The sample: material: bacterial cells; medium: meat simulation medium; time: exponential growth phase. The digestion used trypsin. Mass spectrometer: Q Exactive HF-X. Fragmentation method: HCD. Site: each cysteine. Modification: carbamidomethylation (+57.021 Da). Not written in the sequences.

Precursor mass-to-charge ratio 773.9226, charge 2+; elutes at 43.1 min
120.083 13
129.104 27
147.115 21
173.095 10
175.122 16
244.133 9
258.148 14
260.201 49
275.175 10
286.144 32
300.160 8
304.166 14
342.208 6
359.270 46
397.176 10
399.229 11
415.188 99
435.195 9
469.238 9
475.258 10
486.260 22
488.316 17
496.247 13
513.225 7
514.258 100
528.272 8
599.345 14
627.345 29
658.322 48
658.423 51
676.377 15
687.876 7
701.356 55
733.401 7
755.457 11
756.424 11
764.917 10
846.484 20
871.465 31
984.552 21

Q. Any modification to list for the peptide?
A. No, none to report.

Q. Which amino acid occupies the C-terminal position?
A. K, that is, lysine.

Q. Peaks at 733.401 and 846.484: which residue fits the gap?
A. Observed 113.083, residue mass 113.084, matched to leucine or isoleucine (L/I).

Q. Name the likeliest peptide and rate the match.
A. ATFDKLGIPEAEQK
Certainty: almost certain, 99%

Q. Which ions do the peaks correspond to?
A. 147.115 is y1; 275.175 is y2; 475.258 is y4; 701.356 is y6; 871.465 is y8; 984.552 is y9; 687.876 is y12 2+; 173.095 is b2; 435.195 is b4; 676.377 is b6; 733.401 is b7; 846.484 is b8; 129.104 is y1-H2O; 258.148 is y2-NH3; 764.917 is prec-H2O 2+; 120.083 is immonium F

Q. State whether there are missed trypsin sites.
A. 1: after K5.

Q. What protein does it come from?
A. Fe-S cluster assembly protein SufB (sufB, A0A1D2KL64, Brochothrix thermosphacta), residues 101 to 114.

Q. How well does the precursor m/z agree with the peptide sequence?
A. The m/z calculates to 773.9092, so the error is +17.3 ppm.

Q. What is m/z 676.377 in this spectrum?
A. m/z 676.377 represents b6, namely the first 6 residues (ATFDKL), charge 1+.